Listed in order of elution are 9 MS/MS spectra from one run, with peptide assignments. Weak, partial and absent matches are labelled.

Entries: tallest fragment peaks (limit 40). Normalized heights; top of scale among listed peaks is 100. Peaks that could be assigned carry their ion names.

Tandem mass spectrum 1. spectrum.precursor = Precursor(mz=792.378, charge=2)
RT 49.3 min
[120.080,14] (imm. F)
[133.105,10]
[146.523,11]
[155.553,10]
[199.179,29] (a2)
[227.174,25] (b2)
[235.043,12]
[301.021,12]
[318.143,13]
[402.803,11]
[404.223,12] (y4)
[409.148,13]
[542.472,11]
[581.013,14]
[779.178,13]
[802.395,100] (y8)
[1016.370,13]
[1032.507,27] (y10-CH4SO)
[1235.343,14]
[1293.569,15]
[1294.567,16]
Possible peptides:
* ILTC[Carbamidomethyl]FM[Oxidation]PATEGTAR: 60%
Measured neutral mass: 1582.741 Da

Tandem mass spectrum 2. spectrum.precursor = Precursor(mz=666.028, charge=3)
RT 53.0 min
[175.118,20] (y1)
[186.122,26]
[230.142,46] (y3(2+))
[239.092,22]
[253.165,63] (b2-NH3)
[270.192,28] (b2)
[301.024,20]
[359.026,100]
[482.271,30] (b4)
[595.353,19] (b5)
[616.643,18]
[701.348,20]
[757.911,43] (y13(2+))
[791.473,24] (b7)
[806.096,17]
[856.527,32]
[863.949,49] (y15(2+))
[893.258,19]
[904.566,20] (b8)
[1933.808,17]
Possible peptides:
* LRPDLPVILC[Carbamidomethyl]TGSDQRR: 90%
Calculated monoisotopic mass: 1995.0684 Da
Cleavages seen: 7 of 16
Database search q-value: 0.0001
Measured neutral mass: 1995.062 Da

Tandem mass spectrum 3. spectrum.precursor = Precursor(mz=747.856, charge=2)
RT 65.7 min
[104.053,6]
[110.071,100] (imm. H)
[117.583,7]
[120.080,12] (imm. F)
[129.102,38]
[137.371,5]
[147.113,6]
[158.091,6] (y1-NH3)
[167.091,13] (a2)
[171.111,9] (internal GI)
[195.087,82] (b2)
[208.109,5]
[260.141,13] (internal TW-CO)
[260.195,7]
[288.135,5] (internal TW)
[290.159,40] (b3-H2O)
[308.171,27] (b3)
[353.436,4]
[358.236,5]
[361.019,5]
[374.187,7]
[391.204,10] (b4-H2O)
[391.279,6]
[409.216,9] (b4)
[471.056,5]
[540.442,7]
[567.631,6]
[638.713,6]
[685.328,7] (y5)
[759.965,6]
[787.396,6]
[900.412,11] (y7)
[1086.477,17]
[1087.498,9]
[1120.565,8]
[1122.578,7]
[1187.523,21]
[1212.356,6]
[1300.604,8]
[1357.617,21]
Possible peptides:
* HGITWNTFEFSR: 90%
Calculated monoisotopic mass: 1493.7052 Da
Cleavages seen: 5 of 11
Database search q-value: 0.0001
Measured neutral mass: 1493.697 Da

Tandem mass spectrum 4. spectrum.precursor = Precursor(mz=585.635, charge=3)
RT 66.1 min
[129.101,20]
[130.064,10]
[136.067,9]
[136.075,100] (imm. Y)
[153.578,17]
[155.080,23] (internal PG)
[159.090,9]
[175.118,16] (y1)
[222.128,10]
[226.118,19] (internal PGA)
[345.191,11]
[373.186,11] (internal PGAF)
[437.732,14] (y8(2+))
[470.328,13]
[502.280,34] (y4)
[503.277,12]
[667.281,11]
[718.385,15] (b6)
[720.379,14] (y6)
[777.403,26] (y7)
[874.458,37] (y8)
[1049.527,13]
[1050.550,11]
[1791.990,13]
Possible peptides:
* M[Oxidation]KSEILYPGAFPMVR: 90%
Calculated monoisotopic mass: 1753.8895 Da
Cleavages seen: 6 of 14
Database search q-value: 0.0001
Measured neutral mass: 1753.883 Da

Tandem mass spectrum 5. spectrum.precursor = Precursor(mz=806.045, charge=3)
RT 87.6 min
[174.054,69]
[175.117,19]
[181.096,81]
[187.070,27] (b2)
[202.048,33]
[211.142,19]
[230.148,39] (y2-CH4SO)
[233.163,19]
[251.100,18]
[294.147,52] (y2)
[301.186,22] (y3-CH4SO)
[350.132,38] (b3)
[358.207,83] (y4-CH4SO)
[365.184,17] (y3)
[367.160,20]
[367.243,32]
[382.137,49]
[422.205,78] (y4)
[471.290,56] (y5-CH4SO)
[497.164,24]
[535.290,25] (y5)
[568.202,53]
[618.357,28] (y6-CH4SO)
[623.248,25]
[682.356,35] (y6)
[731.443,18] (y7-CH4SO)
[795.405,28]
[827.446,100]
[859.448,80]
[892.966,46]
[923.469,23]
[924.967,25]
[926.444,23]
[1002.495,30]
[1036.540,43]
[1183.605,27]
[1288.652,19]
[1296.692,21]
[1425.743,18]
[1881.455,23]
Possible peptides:
* ADYWM[Oxidation]PLRPESDGSLFLGAM[Oxidation]K: 90%
Calculated monoisotopic mass: 2415.1239 Da
Cleavages seen: 7 of 20
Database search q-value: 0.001
Measured neutral mass: 2415.113 Da

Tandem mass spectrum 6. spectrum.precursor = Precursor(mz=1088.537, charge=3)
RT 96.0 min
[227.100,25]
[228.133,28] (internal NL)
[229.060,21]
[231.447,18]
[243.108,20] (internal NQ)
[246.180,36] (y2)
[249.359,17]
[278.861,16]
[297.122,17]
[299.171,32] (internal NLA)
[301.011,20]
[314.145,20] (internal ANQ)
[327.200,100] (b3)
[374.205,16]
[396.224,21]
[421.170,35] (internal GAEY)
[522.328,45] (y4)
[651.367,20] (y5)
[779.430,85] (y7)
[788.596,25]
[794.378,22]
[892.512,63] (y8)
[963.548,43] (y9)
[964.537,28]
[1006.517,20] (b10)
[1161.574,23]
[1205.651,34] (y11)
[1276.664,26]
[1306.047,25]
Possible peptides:
* LVNLATAEGHPSSVMDMSFANQALGAEYIVK: 90%
Calculated monoisotopic mass: 3262.6002 Da
Cleavages seen: 9 of 30
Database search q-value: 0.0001
Measured neutral mass: 3262.589 Da

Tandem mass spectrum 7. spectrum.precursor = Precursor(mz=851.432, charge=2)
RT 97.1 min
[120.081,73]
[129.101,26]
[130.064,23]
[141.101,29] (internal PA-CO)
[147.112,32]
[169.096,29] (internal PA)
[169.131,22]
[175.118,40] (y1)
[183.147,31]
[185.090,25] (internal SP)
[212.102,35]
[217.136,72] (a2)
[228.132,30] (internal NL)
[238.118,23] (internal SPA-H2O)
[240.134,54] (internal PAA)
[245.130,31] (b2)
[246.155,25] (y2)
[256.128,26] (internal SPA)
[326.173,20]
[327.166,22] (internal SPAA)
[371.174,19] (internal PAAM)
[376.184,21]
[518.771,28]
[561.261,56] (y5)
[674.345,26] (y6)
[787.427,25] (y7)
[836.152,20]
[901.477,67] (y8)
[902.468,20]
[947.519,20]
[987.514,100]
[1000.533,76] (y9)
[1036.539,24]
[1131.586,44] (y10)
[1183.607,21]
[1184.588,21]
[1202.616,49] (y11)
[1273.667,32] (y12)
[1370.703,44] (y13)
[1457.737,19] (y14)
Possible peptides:
* MLSPAAMVNLIGEEAR: 99%
Calculated monoisotopic mass: 1700.8590 Da
Cleavages seen: 12 of 15
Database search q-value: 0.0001
Measured neutral mass: 1700.849 Da

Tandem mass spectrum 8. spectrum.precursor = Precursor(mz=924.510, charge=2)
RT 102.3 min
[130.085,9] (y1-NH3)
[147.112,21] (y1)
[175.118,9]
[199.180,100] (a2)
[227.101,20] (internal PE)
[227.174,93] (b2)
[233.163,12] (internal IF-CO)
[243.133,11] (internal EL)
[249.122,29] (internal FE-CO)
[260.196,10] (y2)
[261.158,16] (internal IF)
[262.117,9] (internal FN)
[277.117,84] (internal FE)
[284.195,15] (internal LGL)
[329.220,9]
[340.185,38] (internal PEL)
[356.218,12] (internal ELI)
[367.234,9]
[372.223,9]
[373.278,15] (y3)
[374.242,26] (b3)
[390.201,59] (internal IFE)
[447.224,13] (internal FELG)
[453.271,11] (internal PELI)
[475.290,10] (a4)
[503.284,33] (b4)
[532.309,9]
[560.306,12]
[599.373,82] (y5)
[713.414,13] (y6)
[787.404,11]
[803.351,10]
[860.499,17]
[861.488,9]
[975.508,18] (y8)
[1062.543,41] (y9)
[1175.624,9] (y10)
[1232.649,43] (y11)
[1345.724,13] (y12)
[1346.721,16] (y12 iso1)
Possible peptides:
* IIFELGLSDFNPELIK: 99%
Calculated monoisotopic mass: 1847.0081 Da
Cleavages seen: 12 of 15
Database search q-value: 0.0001
Measured neutral mass: 1847.005 Da

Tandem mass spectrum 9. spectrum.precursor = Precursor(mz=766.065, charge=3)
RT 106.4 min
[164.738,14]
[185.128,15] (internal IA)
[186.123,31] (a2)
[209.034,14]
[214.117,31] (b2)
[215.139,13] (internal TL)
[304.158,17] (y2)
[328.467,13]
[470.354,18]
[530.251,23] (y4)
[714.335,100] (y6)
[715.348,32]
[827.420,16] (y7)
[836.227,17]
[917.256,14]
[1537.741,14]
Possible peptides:
* NVGVWSIADAIETLLPSPEER: 90%
Calculated monoisotopic mass: 2295.1747 Da
Cleavages seen: 5 of 20
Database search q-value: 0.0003
Measured neutral mass: 2295.173 Da

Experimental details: Sample: Nitrospira moscoviensis. Deep discovery proteomics of the nitrite-oxidizing bacterium Nitrospira moscoviensis grown on nitrite in a membrane bioreactor, to confirm expression of a genome-scale metabolic model. A soluble/whole-cell protein digest was split into 8 high pH reversed-phase fractions, and a membrane protein fraction was digested with five protease schemes; each was injected in duplicate. Conditions of this sample: run type: fraction series; strain: M-1; genome: NZ_CP011801.1; material: cells; medium: NOB mineral salts medium with nitrite; setting: membrane bioreactor, steady state; extract: soluble protein fraction, high pH reversed-phase fractionated; fraction: high pH fraction 7. The enzyme used for digestion was trypsin. Source instrument: Q Exactive.